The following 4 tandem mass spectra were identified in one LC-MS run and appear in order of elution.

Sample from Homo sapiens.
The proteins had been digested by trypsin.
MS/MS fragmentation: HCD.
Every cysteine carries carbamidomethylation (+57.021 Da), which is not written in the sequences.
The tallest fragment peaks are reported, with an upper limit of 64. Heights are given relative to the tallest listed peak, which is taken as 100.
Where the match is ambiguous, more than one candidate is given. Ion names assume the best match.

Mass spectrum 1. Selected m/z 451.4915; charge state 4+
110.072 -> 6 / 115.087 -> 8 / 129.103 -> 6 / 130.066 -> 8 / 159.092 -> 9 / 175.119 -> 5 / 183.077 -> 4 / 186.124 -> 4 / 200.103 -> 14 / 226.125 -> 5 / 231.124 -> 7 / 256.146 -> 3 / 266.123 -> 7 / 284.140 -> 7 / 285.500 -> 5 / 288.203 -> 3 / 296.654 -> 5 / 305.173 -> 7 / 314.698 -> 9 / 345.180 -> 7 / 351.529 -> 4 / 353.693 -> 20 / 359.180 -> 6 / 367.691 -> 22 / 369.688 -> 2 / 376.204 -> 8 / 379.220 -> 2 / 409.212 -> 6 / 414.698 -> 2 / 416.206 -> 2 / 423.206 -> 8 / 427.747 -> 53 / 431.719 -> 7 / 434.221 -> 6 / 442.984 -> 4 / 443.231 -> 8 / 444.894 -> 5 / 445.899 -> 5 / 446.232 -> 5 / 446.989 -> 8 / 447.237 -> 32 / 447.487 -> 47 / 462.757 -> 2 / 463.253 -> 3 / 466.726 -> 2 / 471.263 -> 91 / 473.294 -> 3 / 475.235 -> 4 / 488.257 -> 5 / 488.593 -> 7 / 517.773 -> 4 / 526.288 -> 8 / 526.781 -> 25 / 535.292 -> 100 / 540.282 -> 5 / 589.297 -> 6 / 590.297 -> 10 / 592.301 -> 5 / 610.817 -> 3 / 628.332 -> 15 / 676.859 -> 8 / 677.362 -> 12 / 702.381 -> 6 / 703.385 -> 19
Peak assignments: 535.292 y9^2+, 471.263 y8^2+, 427.747 y7^2+, 447.487 prec-NH3^4+ iso1, 447.237 prec-NH3^4+, 526.781 y9-NH3^2+, 367.691 b6^2+, 628.332 y10^2+, 677.362 y11^2+ iso1, 314.698 y5^2+, 159.092 immonium W, 676.859 y11^2+, 446.989 prec-H2O^4+, 526.288 y9-H2O^2+, 423.206 b7-NH3^2+, 266.123 internal HQ, 431.719 b7^2+, 284.140 internal PW, 305.173 b3-H2O, 359.180 b6-NH3^2+, 110.072 immonium H, 226.125 b4^2+, 175.119 y1, 285.500 y7^3+, 186.124 b2, 475.235 b8^2+, 256.146 internal PW-CO, 379.220 y6^2+, 466.726 b8-NH3^2+
Peptide call: GKHQPWQSPERPLSR
Assignment confidence: 99%
Mass error: +1.8 ppm
Explained intensity: 71%
Organism: Homo sapiens
Observed mass: 1801.937 Da
Stretches of unproven order: G1-K2, H3-Q4, R11-S14

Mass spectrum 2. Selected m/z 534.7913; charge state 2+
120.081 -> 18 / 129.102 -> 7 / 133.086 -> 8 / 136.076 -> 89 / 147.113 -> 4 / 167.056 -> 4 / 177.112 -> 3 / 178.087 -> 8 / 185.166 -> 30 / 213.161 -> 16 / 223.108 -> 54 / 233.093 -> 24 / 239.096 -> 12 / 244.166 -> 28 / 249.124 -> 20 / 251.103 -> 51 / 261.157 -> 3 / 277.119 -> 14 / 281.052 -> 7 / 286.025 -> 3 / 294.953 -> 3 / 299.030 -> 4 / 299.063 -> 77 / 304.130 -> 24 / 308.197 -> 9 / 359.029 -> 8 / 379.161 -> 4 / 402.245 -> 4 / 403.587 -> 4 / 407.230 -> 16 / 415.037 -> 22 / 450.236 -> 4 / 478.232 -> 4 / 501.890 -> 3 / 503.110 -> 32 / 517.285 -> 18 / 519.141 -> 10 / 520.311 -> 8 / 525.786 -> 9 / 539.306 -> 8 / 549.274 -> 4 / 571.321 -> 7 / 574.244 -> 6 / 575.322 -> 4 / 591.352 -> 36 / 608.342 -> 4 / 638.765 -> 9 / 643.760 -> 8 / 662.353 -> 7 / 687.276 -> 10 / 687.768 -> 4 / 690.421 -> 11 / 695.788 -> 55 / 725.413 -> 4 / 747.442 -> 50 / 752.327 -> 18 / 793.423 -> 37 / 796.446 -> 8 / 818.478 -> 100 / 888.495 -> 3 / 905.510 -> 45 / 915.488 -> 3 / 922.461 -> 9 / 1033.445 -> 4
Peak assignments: 818.478 y8, 136.076 immonium Y, 223.108 a2, 251.103 b2, 747.442 y7, 905.510 y9, 591.352 y5, 244.166 y2, 304.130 b3-H2O, 233.093 b2-H2O, 407.230 y3, 690.421 y6, 525.786 prec-H2O^2+, 922.461 b9, 520.311 y4, 662.353 b7, 129.102 y1-H2O, 450.236 a5, 478.232 b5, 147.113 y1, 379.161 b4
Peptide call: YSAGVALYPK
Assignment confidence: 99%
Mass error: +2.7 ppm
Explained intensity: 52%
Organism: Homo sapiens
Observed mass: 1067.568 Da
Stretches of unproven order: none

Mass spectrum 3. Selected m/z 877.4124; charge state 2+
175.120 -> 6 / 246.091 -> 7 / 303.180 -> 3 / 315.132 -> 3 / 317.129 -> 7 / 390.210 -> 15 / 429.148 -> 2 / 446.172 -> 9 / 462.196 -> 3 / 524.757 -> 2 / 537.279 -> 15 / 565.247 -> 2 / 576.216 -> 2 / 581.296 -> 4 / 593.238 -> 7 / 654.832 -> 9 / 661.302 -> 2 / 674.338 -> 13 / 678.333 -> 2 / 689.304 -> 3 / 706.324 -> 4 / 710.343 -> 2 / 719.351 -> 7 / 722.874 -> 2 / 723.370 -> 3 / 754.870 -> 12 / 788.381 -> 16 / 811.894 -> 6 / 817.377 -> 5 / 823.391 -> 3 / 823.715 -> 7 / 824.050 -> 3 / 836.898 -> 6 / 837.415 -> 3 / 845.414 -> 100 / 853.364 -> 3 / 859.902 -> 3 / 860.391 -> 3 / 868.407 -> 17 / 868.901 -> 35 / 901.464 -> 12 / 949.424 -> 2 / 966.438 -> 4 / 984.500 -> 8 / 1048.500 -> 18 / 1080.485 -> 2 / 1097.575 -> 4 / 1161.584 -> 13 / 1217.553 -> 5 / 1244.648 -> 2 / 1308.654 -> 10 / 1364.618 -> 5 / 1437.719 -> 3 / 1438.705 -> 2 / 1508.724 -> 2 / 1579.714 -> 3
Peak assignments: 845.414 prec-CH4SO^2+, 868.901 prec-NH3^2+, 1048.500 y8, 868.407 prec-H2O^2+, 788.381 y6, 390.210 y3, 537.279 y4, 1161.584 y9, 674.338 y5, 754.870 y12^2+, 901.464 y7, 1308.654 y10, 654.832 y10^2+, 446.172 b4, 984.500 y8-CH4SO, 719.351 y11^2+, 593.238 b5, 246.091 b2, 317.129 b3, 811.894 y13^2+, 175.120 y1, 1217.553 b10, 1364.618 b11, 706.324 b6, 581.296 y9^2+, 966.438 b8, 462.196 internal NAEF, 1579.714 b13, 689.304 b6-NH3, 853.364 b7, 303.180 y2, 315.132 internal NAE, 723.370 y12-CH4SO^2+ iso1, 429.148 b4-NH3, 1244.648 y10-CH4SO, 1508.724 y12, 722.874 y12-CH4SO^2+, 678.333 a6, 524.757 y8^2+, 565.247 a5, 1080.485 b9, 949.424 b8-NH3, 576.216 b5-NH3, 710.343 y11-H2O^2+
Peptide call: MNAEFIM[+15.9949]LNHFSQR
Assignment confidence: 99%
Mass error: +1.5 ppm
Explained intensity: 90%
Organism: Homo sapiens
Observed mass: 1752.810 Da
Stretches of unproven order: none

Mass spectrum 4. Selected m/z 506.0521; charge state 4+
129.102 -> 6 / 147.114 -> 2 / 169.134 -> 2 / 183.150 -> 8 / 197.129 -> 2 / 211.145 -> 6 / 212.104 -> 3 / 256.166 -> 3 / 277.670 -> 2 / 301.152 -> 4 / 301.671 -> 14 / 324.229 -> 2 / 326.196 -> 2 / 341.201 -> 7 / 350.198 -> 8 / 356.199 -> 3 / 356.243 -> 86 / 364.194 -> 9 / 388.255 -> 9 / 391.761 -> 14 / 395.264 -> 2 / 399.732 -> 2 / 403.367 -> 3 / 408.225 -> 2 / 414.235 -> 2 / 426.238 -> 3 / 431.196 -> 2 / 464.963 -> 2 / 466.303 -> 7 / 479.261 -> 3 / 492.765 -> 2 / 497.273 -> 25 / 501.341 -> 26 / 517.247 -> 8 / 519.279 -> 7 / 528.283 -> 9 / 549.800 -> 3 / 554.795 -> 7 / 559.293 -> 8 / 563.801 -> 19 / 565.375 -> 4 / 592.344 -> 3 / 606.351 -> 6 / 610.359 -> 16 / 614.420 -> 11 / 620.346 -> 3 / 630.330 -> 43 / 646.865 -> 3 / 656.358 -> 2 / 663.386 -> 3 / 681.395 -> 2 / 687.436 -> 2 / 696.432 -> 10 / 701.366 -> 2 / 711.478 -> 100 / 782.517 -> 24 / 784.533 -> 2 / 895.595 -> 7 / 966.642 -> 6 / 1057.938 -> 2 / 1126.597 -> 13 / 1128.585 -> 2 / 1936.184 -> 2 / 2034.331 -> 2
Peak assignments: 711.478 y7, 356.243 y7^2+, 630.330 b6, 501.341 y5, 497.273 internal PVGTAA, 782.517 y8, 563.801 b12^2+, 391.761 y8^2+, 1126.597 b12, 614.420 y6, 696.432 y15^2+, 528.283 b11^2+, 388.255 y4, 364.194 b7^2+, 183.150 internal LP-CO, 517.247 b5, 519.279 b11-H2O^2+, 554.795 b12-H2O^2+, 895.595 y9, 466.303 internal PIIAA, 129.102 y1-H2O, 211.145 internal LP, 966.642 y10, 301.152 internal GTAA, 565.375 internal PIIAAV, 646.865 b14-H2O^2+, 256.166 internal AAI, 426.238 internal PVGTA, 620.346 b13^2+, 169.134 internal PV-CO, 431.196 internal EMGL, 147.114 y1, 492.765 b10^2+, 687.436 y15-H2O^2+, 197.129 internal PV, 324.229 internal PII, 395.264 internal IAPI
Peptide call: AKEMGLPVGTAAIAPIIAAVK
Assignment confidence: 99%
Mass error: +1.9 ppm
Explained intensity: 82%
Organism: Homo sapiens
Observed mass: 2020.179 Da
Stretches of unproven order: A1-G5, V8-T10, A18-V20